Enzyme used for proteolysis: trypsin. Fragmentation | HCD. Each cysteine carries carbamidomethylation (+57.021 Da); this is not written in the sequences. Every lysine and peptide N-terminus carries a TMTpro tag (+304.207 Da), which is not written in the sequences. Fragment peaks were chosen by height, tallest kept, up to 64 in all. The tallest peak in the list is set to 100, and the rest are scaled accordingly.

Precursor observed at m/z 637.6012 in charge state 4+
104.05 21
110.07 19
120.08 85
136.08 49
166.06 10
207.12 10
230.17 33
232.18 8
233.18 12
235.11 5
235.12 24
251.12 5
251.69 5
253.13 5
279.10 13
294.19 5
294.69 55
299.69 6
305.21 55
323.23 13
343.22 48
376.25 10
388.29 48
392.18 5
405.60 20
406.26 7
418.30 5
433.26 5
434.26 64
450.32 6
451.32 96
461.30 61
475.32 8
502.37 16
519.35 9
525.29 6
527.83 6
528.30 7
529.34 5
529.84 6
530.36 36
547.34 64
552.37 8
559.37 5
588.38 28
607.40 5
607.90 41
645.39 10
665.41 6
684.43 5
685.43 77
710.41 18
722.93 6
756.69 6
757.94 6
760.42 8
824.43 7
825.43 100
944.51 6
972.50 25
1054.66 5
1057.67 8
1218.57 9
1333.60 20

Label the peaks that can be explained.
104.05 [M immonium], 110.07 [H immonium], 120.08 [F immonium], 136.08 [Y immonium], 207.12 [internal PH-CO], 235.12 [internal PH], 279.10 [internal YD], 294.69 [y2^2+], 305.21 [intact tag], 343.22 [y3^2+], 392.18 [internal IYD], 405.60 [y5^3+], 406.26 [a1], 434.26 [b1], 451.32 [y1], 502.37 [internal PK-CO], 519.35 [a2], 530.36 [internal PK], 547.34 [b2], 559.37 [y4^2+], 588.38 [y2], 607.90 [y5^2+], 645.39 [internal DPK], 665.41 [y6^2+], 685.43 [y3], 710.41 [b3], 722.93 [y7^2+], 760.42 [internal DDPK], 825.43 [b4], 944.51 [a5], 972.50 [b5], 1218.57 [b7], 1333.60 [b8]

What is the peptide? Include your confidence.
* EIYDFMDDPKPHK [99%]

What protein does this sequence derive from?
Phosphatidylserine synthase 2 (PTDSS2, Q9BVG9, Homo sapiens), residues 364 to 376.

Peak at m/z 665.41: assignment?
m/z 665.41 is labelled y6^2+, which refers to the last 6 residues (DPKPHK), charge 2+.